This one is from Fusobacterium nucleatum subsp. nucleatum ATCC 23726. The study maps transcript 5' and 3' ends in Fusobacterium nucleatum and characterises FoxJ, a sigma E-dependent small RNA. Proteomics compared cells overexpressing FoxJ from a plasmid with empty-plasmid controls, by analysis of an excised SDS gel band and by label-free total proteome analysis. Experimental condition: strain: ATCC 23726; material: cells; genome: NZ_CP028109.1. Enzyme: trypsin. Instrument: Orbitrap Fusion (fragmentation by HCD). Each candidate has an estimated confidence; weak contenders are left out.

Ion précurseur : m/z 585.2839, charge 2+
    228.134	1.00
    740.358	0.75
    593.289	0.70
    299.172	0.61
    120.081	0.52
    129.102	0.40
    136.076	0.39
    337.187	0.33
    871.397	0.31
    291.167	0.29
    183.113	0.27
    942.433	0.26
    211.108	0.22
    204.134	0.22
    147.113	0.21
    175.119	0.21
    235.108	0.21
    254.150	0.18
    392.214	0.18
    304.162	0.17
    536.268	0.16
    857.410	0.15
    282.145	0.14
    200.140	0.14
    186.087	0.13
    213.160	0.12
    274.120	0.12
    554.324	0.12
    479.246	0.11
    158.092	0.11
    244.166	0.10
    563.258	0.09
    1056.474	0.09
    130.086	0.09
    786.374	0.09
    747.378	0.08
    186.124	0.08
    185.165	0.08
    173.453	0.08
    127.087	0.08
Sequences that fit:
- LNAMFGGSTSGK (prob. 99%)
Formula: C49H80N14O17S
Intensity explained: 70%
Backbone bonds with an ion: 11 of 11
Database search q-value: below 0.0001
From protein: Autotransporter domain-containing protein (HMPREF0397_1624, D5REI9)
Position in protein: 833-844
Residues whose order the peaks leave open: none
Peak labels: 120.081 = immonium F, 129.102 = y1-H2O+, 130.086 = y1-NH3+, 147.113 = y1+, 158.092 = internal NA-CO, 186.087 = internal NA, 186.124 = y2-H2O+, 200.140 = a2+, 204.134 = y2+, 211.108 = b2-NH3+, 228.134 = b2+, 282.145 = b3-NH3+, 291.167 = y3+, 299.172 = b3+, 392.214 = y4+, 479.246 = y5+, 536.268 = y6+, 593.289 = y7+, 740.358 = y8+, 871.397 = y9+, 942.433 = y10+, 1056.474 = y11+